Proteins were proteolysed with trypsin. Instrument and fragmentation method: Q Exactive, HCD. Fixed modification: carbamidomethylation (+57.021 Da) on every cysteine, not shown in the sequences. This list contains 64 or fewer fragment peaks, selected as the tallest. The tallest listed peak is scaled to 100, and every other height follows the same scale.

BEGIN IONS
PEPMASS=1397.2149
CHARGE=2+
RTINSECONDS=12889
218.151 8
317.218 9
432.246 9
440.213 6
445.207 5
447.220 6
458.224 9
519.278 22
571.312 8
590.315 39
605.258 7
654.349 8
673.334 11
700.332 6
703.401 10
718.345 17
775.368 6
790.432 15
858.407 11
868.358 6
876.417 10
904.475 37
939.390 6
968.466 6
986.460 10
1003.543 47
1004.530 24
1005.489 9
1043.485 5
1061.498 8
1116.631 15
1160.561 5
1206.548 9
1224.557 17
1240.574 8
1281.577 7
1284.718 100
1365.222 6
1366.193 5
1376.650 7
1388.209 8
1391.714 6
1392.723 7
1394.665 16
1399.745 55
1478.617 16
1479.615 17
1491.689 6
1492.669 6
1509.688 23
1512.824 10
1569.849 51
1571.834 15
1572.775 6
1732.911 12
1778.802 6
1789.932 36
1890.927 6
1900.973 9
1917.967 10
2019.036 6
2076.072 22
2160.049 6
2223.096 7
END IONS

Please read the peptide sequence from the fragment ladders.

In neutral form, the 2+ precursor at m/z 1397.2149 has a mass of 2792.415 Da.

Reading the y ions from the C-terminus, with water plus a proton (19.018) as the start:
y2 218.151: +199.133 = perhaps A + K (order unknown)
y3 317.218: +99.067 = V
y4 432.246: +115.028 = D
y5 519.278: +87.032 = S
y6 590.315: +71.037 = A
y7 703.401: +113.086 = L/I
y8 790.432: +87.031 = S
y9 904.475: +114.043 = N
y10 1003.543: +99.068 = V
y11 1116.631: +113.088 = L/I
y13 1284.718: +168.087 = perhaps A + P (order unknown)
y14 1399.745: +115.027 = D
y15 1512.824: +113.079 = L/I
y16 1569.849: +57.025 = G
y17 1732.911: +163.062 = Y
y18 1789.932: +57.021 = G
y20 2019.036: +229.104 = perhaps Q + T (order unknown)
y21 2076.072: +57.036 = G
y22 2223.096: +147.024 = M(+15.99)
Beyond the last y ion, up to the whole peptide (MH+): 570.33 = a stretch that the mass alone does not identify

The b series goes from the N-terminus, and its starting value is a proton (1.007):
b? 458.224: +457.217 = a stretch that the mass alone does not identify
b? 571.312: +113.088 = L/I
b? 718.345: +147.033 = M(+15.99)
b? 775.368: +57.023 = G
b? 876.417: +101.049 = T
b? 1061.498: +185.081 = perhaps A + N, or G + Q (order unknown)
b? 1224.557: +163.059 = Y
b? 1281.577: +57.020 = G
b? 1394.665: +113.088 = L/I
b? 1509.688: +115.023 = D

From b 876.417, y 1789.932 and the neutral mass: 128.08 = Q

Reading, N- to C-terminus: <457.217>LM[Oxidation]GTQGYGLD<168.087>LVNSLASDV<199.133> (unresolved stretches are given as masses). L is written for L/I.

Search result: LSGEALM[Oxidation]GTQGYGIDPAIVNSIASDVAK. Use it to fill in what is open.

457.217 Da is LSGEA, whose residues add up to 457.217.
168.087 Da is PA, whose residues add up to 168.090.
199.133 Da is AK, whose residues add up to 199.132.
Its calculated mass is 2792.390 Da, and the precursor gives 2792.415.

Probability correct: 90%
Labelled peaks: 218.151 [y2] | 317.218 [y3] | 432.246 [y4] | 440.213 [b5-H2O] | 458.224 [b5] | 519.278 [y5] | 571.312 [b6] | 590.315 [y6] | 654.349 [b7-CH4SO] | 700.332 [b7-H2O] | 703.401 [y7] | 718.345 [b7] | 775.368 [b8] | 790.432 [y8] | 858.407 [b9-H2O] | 876.417 [b9] | 904.475 [y9] | 986.460 [b10-H2O] | 1003.543 [y10] | 1043.485 [b11-H2O] | 1061.498 [b11] | 1116.631 [y11] | 1160.561 [b12-CH4SO] | 1206.548 [b12-H2O] | 1224.557 [b12] | 1281.577 [b13] | 1284.718 [y13] | 1376.650 [b14-H2O] | 1388.209 [precursor-H2O(2+)] | 1394.665 [b14] | 1399.745 [y14] | 1491.689 [b15-H2O] | 1492.669 [b15-NH3] | 1509.688 [b15] | 1512.824 [y15] | 1569.849 [y16] | 1732.911 [y17] | 1789.932 [y18] | 1900.973 [y19-NH3] | 2019.036 [y20] | 2076.072 [y21] | 2223.096 [y22]